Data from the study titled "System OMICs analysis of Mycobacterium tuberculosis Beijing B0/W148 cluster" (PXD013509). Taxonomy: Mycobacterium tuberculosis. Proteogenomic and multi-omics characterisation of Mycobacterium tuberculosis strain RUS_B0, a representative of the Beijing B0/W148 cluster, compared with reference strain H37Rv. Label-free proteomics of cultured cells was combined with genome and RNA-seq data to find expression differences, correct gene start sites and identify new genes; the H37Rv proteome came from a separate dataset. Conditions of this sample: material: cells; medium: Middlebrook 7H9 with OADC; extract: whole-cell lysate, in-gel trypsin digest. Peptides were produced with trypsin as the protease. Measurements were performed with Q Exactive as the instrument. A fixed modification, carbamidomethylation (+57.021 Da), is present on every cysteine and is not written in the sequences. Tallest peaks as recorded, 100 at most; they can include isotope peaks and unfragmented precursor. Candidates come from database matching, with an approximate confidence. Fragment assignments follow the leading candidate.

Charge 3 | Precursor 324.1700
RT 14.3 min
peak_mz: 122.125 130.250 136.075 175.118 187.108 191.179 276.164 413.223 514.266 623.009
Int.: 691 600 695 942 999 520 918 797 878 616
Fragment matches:
ion	m/z
y1	175.118
y2	276.164
y3	413.223
y4	514.266
Match: EDVLTHTR, probability 0.99
Modified residues: none | Formula: C40H67N13O15 | Theoretical neutral mass: 969.4880 Da | Intensity explained: 46% | Protein: Transketolase (tkt, P9WG25) | Protein positions: 311-318 | Organism: Mycobacterium tuberculosis | Neutral mass: 969.488 Da